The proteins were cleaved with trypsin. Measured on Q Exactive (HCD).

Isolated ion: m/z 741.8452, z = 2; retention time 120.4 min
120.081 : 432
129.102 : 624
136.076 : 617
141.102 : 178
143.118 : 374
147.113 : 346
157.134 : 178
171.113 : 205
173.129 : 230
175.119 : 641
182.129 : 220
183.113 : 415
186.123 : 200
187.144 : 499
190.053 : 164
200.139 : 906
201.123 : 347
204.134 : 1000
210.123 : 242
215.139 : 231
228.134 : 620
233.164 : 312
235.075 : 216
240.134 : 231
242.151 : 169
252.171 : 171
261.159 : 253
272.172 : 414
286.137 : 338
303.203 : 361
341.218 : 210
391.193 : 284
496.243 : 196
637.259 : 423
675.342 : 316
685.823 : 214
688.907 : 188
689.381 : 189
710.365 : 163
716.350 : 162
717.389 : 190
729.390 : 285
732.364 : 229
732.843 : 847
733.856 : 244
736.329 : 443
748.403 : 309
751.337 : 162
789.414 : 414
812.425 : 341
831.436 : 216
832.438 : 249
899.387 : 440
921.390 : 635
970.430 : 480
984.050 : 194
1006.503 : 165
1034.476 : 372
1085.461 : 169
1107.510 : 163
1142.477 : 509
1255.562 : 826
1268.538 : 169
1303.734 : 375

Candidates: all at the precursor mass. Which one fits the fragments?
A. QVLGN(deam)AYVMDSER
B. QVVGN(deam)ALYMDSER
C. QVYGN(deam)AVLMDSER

A - QVLGN(deam)AYVMDSER. b and y ions matched to peaks: 11 for A, 5 for B and 5 for C.

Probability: 99%
Matched peaks:
- immonium Y, 136.08
- y1, 175.12
- a2, 200.14
- b2-H2O, 210.12
- b2, 228.13
- int. LGN(deam), 286.14
- b3, 341.22
- y3, 391.19
- b5-NH3, 496.24
- y5, 637.26
- precursor-H2O++, 732.84
- y6, 736.33
- y7, 899.39
- y8, 970.43
- y9, 1085.46
- y10, 1142.48
- y11, 1255.56